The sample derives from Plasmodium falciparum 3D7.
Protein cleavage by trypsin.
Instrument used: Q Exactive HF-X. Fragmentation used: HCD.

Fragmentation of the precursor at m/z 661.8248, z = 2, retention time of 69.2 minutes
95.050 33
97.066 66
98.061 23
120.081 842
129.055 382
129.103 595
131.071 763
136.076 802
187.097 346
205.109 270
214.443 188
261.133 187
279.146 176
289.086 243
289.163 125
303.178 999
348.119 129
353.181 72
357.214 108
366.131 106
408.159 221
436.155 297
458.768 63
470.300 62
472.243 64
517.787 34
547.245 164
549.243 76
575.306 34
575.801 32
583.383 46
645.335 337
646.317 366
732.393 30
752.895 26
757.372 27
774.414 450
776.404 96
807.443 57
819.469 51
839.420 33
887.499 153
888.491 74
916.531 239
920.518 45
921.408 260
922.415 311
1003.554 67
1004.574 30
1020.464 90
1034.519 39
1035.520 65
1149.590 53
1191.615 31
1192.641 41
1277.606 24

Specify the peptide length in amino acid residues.
The peptide is 10 residues long.

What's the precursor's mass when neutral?
1321.635 Da, calculated as (m/z − 1.00728) × 2.

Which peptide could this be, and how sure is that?
[+42.0106]-MDFIKVEDQR
Estimated confidence: 99%
Not ruled out: none close

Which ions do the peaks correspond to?
ion	m/z
y2	303.178
y4	547.245
y5	646.317
y6	774.414
y7	887.499
y8(2+)	517.787
y9	1149.590
y9(2+)	575.306
b2	289.086
b3	436.155
b4	549.243
b6	776.404
a3	408.159
int(KVE)	357.214
int(IKVE)	470.300
int(KVED)	472.243
immonium F	120.081

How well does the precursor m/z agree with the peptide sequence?
From the calculated m/z, 661.8241, an error of +1.1 ppm follows.

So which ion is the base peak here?
The peak at m/z 303.178 belongs to y2, i.e. the last 2 residues (QR), charge 1+.

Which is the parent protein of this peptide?
Glutaredoxin-like protein (PF3D7_0606900, C6KSR7), residues 1 to 10.

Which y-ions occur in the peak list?
y2, y4, y5, y6, y7, y8 and y9.